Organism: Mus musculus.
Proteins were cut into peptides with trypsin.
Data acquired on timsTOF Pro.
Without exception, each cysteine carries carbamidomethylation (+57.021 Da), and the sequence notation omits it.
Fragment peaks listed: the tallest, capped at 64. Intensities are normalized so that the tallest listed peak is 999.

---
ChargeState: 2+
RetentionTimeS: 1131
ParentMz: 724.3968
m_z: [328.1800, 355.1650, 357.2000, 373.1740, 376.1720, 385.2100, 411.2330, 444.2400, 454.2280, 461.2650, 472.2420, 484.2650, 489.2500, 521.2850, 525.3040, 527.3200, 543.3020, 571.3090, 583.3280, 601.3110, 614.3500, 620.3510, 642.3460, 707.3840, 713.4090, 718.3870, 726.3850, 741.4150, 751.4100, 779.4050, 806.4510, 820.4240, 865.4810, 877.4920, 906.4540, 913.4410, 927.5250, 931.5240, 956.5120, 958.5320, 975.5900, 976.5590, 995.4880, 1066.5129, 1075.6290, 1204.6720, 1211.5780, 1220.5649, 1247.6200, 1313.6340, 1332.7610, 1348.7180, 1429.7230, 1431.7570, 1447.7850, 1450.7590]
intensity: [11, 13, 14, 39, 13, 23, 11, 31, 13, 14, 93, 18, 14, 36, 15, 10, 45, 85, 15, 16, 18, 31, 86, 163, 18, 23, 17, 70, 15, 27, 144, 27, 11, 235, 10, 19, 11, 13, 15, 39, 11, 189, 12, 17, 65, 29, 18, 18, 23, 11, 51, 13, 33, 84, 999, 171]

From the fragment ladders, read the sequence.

The precursor has m/z 724.3968 and charge 2+, which gives a neutral mass of 1446.779 Da.

The y series goes from the C-terminus, and its starting value is water plus a proton (19.018):
y ion 521.2850: +502.2672 = a gap (residues unknown)
y ion 620.3510: +99.0660 = V
y ion 707.3840: +87.0330 = S
y ion 806.4510: +99.0670 = V
y ion 877.4920: +71.0410 = A
y ion 976.5590: +99.0670 = V
y ion 1075.6290: +99.0700 = V
y ion 1204.6720: +129.0430 = E
y ion 1332.7610: +128.0890 = K
From the last y ion up to MH+: 115.03 = D

Here is the b series, read from the N-terminus and starting from a proton (1.007):
b ion 373.1740: +372.1667 = a gap consistent with W + W
b ion 472.2420: +99.0680 = V
b ion 571.3090: +99.0670 = V
b ion 642.3460: +71.0370 = A
b ion 741.4150: +99.0690 = V
b ion 927.5250: +186.1100 = a gap that fits S + V (order open)
From the last b ion to the whole peptide (MH+, less water): 502.25 = a gap (residues unknown)

Partial sequence: DKEVVAVSV{502.2672}.

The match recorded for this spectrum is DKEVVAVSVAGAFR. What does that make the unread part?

Gap 502.2672 -> AGAFR (502.265)
Calculated mass 1446.783 Da; observed 1446.779 Da.

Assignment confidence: 0.99
Peaks accounted for: b3-H2O (355.1650), b3 (373.1740), b4-H2O (454.2280), b4 (472.2420), y5 (521.2850), b5 (571.3090), a6 (614.3500), y6 (620.3510), b6 (642.3460), y7 (707.3840), b7 (741.4150), y8 (806.4510), y9 (877.4920), b9 (927.5250), y10 (976.5590), y11 (1075.6290), y12 (1204.6720), y13 (1332.7610), precursor (1447.7850)